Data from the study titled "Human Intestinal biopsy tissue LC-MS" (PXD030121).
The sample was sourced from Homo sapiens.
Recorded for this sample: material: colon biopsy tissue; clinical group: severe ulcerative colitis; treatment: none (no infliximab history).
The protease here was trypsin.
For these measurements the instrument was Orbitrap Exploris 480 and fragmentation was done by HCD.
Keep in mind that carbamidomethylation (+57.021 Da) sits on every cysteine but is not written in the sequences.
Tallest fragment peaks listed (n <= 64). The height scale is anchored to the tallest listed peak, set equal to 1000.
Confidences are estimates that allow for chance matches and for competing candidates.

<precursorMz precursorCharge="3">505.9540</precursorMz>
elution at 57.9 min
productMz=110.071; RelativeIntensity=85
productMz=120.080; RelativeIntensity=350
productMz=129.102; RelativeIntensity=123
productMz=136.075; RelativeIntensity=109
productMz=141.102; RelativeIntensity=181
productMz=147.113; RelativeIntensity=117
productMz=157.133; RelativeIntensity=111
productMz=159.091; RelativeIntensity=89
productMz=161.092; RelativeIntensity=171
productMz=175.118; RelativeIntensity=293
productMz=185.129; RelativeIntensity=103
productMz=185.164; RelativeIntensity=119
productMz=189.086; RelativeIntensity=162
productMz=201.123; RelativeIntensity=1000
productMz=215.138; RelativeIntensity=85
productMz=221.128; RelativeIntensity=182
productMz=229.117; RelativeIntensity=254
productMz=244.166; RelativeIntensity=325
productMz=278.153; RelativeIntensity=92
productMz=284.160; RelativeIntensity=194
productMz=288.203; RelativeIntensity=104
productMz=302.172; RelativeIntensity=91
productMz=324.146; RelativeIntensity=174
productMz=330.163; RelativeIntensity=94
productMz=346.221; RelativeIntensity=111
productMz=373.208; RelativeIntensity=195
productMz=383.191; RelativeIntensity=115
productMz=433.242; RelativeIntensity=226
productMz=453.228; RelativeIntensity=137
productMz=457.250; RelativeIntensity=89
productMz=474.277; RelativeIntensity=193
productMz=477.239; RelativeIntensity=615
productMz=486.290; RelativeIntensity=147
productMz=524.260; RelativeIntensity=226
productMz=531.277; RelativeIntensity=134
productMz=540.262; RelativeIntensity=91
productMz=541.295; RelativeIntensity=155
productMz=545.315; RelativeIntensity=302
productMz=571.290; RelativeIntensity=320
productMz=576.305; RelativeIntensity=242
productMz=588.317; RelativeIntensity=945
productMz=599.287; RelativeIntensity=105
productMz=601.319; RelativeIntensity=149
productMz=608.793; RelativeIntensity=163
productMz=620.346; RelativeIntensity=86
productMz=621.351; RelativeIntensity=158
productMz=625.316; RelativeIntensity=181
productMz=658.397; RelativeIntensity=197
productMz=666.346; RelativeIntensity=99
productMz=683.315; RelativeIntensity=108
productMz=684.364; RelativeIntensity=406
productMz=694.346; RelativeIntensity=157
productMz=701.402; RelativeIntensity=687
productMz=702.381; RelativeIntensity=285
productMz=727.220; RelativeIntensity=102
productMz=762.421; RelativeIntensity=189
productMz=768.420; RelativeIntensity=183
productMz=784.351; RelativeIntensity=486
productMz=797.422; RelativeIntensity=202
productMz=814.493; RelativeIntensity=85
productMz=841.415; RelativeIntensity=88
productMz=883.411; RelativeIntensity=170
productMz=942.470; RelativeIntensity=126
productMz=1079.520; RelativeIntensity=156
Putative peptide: TSIAIDTIINQK[Carbamyl]R (confidence 90%)
PTMs: carbamylation on K12 | Formula: C64H114N20O22 | Monoisotopic mass: 1514.8417 Da | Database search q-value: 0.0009 | Observed mass: 1514.840 Da
Annotation: y4 588.317 | y5 701.402 | b7-H2O 684.364 | y4-NH3 571.290 | y1 175.118 | b4 373.208 | b3-H2O 284.160 | y3 474.277 | a2 161.092 | b2 189.086 | b6 601.319 | b5 486.290 | y2 346.221 | int IDT 330.163 | b3 302.172 | y3-NH3 457.250 | y6 814.493